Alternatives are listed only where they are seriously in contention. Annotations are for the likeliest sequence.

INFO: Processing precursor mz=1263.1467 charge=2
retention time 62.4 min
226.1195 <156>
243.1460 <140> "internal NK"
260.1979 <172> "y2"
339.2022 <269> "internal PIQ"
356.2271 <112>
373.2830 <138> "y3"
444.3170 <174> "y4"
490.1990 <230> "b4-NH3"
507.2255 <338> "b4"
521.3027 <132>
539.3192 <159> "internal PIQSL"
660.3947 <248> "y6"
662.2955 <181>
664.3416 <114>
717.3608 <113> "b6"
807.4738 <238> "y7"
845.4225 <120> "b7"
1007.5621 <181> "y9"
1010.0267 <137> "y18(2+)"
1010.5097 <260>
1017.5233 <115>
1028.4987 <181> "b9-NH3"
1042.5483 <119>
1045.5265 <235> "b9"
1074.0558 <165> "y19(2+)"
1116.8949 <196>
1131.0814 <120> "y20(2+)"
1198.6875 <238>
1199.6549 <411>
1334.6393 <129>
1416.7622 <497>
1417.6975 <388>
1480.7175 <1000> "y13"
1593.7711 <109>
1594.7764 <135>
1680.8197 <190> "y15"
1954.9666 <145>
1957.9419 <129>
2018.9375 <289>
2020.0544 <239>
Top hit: LC(+47.98)NKPIQSLPNM(+15.99)DSIFSEALLK
Confidence: 75%
Alternatives: LC(+47.98)NKPIQSLP(+15.99)NMDSIFSEALLK, probability 15%
The peaks do not settle the modification site.
From protein: Peroxisomal bifunctional enzyme (EHHADH, Q08426); Protein positions: 198-219; Taxon: Homo sapiens; Precursor neutral mass: 2524.279 Da

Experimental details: Biological source: Homo sapiens. Sample details: material: kidney biopsy, formalin-fixed paraffin-embedded; clinical group: focal segmental glomerulosclerosis (children). The peptides result from digestion with trypsin. Spectra were recorded on Q Exactive HF using HCD fragmentation.